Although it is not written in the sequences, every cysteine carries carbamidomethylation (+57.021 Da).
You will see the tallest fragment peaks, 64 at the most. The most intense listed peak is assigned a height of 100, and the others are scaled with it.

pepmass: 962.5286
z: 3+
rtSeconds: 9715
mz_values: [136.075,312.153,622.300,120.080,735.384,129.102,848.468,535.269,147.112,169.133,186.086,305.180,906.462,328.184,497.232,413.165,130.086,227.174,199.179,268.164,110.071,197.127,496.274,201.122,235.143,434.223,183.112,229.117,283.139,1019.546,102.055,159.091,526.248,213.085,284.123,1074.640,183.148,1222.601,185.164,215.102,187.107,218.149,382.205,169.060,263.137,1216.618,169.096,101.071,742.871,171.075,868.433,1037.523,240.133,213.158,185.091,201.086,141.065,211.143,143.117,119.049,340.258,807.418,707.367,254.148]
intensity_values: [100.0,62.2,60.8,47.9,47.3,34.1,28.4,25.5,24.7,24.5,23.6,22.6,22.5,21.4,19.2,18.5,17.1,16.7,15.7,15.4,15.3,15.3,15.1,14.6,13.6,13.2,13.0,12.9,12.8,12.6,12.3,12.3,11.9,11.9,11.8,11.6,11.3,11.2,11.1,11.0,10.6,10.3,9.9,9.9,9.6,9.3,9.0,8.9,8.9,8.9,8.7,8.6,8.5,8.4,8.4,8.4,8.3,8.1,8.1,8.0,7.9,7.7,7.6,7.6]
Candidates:
1) ANPVDPLGLDVMYVLDVLILLSTESAK: 99%
Mods: none | Elemental formula: C131H217N29O41S | Error: +4.6 ppm | Matched intensity: 74% | Bonds covered: 15 of 26 | Measured neutral mass: 2884.564 Da | Residues whose order the peaks leave open: A1-N2, P6-L7, G8-M12, Y13-V17
Annotated peaks: 136.075 -> immonium Y | 312.153 -> internal PVD | 622.300 -> y6 | 735.384 -> y7 | 129.102 -> y1-18 | 848.468 -> y8 | 535.269 -> y5 | 147.112 -> y1 | 169.133 -> internal PV-28 | 186.086 -> b2 | 305.180 -> y3 | 328.184 -> internal LDV | 497.232 -> b5 | 130.086 -> y1-17 | 227.174 -> internal LI | 199.179 -> internal LI-28 | 268.164 -> internal PLG | 197.127 -> internal PV | 496.274 -> internal PLGLD | 201.122 -> y2-17 | 235.143 -> internal YV-28 | 434.223 -> y4 | 229.117 -> internal LD | 283.139 -> b3 | 102.055 -> immonium E | 213.085 -> internal DP | 1074.640 -> y10 | 183.148 -> internal PL-28 | 1222.601 -> b12 | 185.164 -> internal VL-28 | 215.102 -> internal VD | 187.107 -> internal VD-28 | 218.149 -> y2 | 382.205 -> b4 | 169.060 -> b2-17 | 263.137 -> internal YV | 213.158 -> internal VL | 185.091 -> internal DP-28 | 211.143 -> internal PL | 340.258 -> internal LIL | 707.367 -> b7

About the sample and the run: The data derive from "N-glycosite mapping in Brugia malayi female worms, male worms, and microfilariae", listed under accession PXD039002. The sample was obtained from Brugia malayi. Experimental condition: material: microfilariae; time: microfilariae; treatment: PNGase F deglycosylation in 18O water; extract: total tryptic peptides (no enrichment). The peptides come from proteins digested with trypsin. Peptides were fragmented with HCD and the spectra were recorded on Q Exactive.